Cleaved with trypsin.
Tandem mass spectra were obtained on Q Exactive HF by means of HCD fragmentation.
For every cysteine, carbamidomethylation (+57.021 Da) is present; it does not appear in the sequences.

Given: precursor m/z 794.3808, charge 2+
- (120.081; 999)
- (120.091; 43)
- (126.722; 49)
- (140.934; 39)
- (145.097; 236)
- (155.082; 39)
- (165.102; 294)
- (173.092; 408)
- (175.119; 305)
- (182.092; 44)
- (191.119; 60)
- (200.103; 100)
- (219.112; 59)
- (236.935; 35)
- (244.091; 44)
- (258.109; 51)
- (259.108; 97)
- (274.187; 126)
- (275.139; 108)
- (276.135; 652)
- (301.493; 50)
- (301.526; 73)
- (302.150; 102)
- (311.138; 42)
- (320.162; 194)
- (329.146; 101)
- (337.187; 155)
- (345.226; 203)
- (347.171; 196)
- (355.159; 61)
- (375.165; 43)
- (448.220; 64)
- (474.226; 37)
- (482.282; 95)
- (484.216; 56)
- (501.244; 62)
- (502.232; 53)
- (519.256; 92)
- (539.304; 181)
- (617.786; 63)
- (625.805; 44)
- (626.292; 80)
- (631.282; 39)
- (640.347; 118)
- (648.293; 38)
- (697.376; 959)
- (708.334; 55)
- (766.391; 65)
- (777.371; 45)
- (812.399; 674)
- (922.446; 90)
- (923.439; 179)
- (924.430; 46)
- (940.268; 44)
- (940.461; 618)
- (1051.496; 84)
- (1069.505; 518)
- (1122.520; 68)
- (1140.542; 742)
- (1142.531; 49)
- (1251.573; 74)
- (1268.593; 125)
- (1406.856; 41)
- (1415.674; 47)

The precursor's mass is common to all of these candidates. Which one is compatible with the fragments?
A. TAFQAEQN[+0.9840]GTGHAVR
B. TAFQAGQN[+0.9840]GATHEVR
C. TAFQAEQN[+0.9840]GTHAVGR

(A)

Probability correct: 99%
Peak identities: imm(F) = 120.081 | a2 = 145.097 | b2-H2O = 155.082 | b2 = 173.092 | y1 = 175.119 | int AF-CO = 191.119 | int QA = 200.103 | int AF = 219.112 | int QN[+0.9840] = 244.091 | int EQ = 258.109 | y2 = 274.187 | int FQ = 276.135 | b3-H2O = 302.150 | int QAE-H2O = 311.138 | b3 = 320.162 | int QAE = 329.146 | y3 = 345.226 | int AFQ = 347.171 | b4 = 448.220 | y4 = 482.282 | b5-H2O = 501.244 | b5-NH3 = 502.232 | b5 = 519.256 | y5 = 539.304 | y12-H2O^2 = 625.805 | y12-NH3^2 = 626.292 | b6-NH3 = 631.282 | y6 = 640.347 | b6 = 648.293 | y7 = 697.376 | y13^2 = 708.334 | y8 = 812.399 | y9-H2O = 922.446 | y9-NH3 = 923.439 | y9 = 940.461 | y10-H2O = 1051.496 | y10 = 1069.505 | y11-H2O = 1122.520 | y11 = 1140.542 | y12-NH3 = 1251.573 | y12 = 1268.593 | y13 = 1415.674